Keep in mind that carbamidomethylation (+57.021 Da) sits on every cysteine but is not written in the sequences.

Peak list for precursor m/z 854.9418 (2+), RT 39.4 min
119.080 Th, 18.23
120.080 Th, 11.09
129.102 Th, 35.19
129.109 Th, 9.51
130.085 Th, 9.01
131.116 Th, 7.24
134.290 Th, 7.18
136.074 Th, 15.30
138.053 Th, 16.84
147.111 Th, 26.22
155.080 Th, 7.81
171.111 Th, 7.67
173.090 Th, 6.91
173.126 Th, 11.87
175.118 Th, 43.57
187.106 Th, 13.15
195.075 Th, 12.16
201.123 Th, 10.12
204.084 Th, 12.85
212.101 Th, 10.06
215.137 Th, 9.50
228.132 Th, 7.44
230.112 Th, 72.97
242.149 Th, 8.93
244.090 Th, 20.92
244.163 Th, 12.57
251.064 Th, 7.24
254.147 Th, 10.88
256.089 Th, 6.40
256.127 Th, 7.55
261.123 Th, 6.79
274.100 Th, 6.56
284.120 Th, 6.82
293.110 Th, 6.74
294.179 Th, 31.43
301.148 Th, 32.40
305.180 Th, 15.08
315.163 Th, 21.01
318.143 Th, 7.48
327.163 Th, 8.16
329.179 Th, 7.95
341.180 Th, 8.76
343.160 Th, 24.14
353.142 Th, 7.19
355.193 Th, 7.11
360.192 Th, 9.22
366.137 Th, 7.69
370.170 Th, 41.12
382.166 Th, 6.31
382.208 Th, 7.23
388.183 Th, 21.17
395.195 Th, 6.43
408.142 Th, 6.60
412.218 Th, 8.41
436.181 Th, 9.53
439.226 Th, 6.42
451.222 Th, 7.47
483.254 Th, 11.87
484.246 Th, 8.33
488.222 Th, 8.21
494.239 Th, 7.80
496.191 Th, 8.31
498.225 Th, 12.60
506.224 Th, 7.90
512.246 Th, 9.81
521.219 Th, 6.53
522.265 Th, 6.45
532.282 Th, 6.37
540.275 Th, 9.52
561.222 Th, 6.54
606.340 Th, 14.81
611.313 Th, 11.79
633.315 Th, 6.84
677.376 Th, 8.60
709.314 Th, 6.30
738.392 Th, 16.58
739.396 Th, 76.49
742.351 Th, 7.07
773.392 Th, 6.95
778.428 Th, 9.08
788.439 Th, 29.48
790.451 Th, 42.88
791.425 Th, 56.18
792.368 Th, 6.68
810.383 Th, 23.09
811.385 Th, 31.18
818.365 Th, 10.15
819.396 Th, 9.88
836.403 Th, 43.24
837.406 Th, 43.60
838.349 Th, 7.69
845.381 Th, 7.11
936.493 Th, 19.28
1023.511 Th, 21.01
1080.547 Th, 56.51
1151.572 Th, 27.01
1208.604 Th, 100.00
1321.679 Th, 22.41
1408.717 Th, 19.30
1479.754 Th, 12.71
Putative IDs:
1. TQASIGAGSGTTATTVSAK, probability 99%
Calculated monoisotopic mass: 1707.8639 Da; Intensity explained: 37%; Bond coverage: 12 of 18; Measured neutral mass: 1707.869 Da
Annotation: y1-H2O (129.102), y1-NH3 (130.085), y1 (147.111), y2-NH3 (201.123), b2-H2O (212.101), b2 (230.112), internal-IGA (242.149), b3-NH3 (284.120), b3 (301.148), y3 (305.180), internal-ASIG (329.179), b4-H2O (370.170), b4 (388.183), b5-H2O (483.254), b6-H2O (540.275), y6 (606.340), b7-H2O (611.313), y7 (677.376), y8 (778.428), y10 (936.493), y12 (1080.547), y13 (1151.572), y14 (1208.604), y15 (1321.679), y16 (1408.717), y17 (1479.754)

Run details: Protease for the digest: trypsin. Acquisition: HCD on Q Exactive Plus.